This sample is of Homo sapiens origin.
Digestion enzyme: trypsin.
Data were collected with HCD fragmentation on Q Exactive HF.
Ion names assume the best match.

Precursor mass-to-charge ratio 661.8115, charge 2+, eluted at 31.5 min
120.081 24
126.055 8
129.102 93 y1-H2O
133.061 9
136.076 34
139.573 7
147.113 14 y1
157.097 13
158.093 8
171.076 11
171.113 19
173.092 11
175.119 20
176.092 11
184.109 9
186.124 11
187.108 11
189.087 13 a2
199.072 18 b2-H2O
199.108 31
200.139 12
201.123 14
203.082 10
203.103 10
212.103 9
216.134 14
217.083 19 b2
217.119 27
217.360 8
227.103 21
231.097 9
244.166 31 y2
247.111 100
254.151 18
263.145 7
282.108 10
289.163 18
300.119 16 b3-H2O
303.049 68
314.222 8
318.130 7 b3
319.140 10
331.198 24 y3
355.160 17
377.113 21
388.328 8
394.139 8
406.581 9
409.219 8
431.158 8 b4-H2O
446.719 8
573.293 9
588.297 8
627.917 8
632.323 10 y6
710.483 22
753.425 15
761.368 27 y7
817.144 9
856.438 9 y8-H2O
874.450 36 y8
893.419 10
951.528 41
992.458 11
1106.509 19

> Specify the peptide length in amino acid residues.
Its length is 12 residues.

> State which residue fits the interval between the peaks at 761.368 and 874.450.
A residue mass of 113.084, that of leucine or isoleucine (L/I), matches the observed gap of 113.082.

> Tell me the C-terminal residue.
K (lysine).

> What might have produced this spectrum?
* ESTMLEDSVSPK (99%)